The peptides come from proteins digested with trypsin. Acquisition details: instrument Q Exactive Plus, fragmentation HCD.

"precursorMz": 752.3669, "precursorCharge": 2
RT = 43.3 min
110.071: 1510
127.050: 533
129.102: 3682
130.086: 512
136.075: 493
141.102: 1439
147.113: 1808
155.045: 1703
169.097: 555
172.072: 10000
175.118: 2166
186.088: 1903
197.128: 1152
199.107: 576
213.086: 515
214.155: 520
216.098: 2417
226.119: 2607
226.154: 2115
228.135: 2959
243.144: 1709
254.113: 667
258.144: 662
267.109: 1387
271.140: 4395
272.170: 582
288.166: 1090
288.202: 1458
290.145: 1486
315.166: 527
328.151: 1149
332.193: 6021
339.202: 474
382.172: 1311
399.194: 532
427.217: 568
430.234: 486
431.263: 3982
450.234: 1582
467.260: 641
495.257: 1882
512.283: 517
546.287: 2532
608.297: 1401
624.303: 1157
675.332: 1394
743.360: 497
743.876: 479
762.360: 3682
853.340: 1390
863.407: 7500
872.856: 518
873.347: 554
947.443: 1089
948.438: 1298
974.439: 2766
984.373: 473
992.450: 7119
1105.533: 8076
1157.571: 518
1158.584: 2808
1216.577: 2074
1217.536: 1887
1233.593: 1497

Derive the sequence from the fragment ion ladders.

Since the precursor at m/z 752.3669 has charge 2+, its neutral mass is 1502.719 Da.

From a start of water plus a proton (19.018), the y ions read from the C-terminal end:
y1 147.113: +128.095 = K
y3 332.193: +185.080 = maybe A + N, or G + Q; order not shown
y4 431.263: +99.070 = V
y5 546.287: +115.024 = D
y6 675.332: +129.045 = E
y7 762.360: +87.028 = S
y8 863.407: +101.047 = T
y9 992.450: +129.043 = E
y10 1105.533: +113.083 = L/I
y11 1233.593: +128.060 = Q
Whole peptide (MH+) minus the last y ion: 270.13 = maybe N + R; order not shown

From a start of one proton (1.007), the b ions read from the N-terminal end:
b2 172.072: +171.065 = maybe G + N; order not shown
b3 271.140: +99.068 = V
b4 399.194: +128.054 = Q
b5 512.283: +113.089 = L/I

So far the sequence reads <gap 171.065>VQLETSEDV<gap 185.080>K, with masses in place of the unread parts. L is written for L/I.

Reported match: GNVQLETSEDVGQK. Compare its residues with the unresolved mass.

171.065 = GN (calculated 171.064)
185.080 = GQ (calculated 185.080)
Its calculated mass is 1502.721 Da, and the precursor gives 1502.719.

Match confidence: 99%
Ions assigned: 129.102 y1-H2O, 130.086 y1-NH3, 147.113 y1, 155.045 b2-NH3, 172.072 b2, 186.088 int. GQ, 228.135 int. VQ, 243.144 a3, 254.113 b3-NH3, 258.144 y2-NH3, 271.140 b3, 315.166 y3-NH3, 332.193 y3, 382.172 b4-NH3, 399.194 b4, 431.263 y4, 495.257 b5-NH3, 512.283 b5, 546.287 y5, 608.297 y11-H2O^2+, 624.303 b6-NH3, 675.332 y6, 743.360 p-H2O^2+, 762.360 y7, 863.407 y8, 974.439 y9-H2O, 992.450 y9, 1105.533 y10, 1216.577 y11-NH3, 1233.593 y11